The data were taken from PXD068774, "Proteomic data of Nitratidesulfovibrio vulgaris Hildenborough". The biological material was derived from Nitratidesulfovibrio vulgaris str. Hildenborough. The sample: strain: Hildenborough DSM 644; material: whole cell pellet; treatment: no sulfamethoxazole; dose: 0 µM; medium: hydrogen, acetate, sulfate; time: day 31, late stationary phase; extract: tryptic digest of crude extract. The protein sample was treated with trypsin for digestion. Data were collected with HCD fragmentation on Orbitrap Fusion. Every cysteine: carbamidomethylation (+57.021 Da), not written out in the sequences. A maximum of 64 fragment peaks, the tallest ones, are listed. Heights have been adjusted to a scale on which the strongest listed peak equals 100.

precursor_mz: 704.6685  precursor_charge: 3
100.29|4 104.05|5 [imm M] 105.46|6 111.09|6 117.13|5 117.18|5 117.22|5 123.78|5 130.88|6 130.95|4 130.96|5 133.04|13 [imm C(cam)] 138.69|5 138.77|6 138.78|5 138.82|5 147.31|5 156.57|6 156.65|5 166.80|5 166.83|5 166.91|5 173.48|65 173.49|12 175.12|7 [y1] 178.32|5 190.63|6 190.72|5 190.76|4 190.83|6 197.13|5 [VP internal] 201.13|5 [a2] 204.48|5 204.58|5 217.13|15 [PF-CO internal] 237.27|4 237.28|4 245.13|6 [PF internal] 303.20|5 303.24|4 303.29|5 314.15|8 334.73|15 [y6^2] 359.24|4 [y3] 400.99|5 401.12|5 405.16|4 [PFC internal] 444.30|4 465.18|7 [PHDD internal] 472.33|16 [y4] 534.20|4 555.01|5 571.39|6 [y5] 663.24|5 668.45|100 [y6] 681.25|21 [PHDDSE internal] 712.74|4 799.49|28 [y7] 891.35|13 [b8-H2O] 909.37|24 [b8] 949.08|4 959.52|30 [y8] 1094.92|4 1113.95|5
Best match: EVPHDDSEPFCMPVLALR, probability 90%
Modified residues: only the fixed ones | Monoisotopic mass: 2110.9816 Da | Mass error: +1.0 ppm | Bond coverage: 8 of 17 | Protein: glycogen phosphorylase (DVU_2349, Q729K1) | Location: 353-370 | Protein's organism: Nitratidesulfovibrio vulgaris | Stretches of unproven order: E1-E8, P9-F10, A16-L17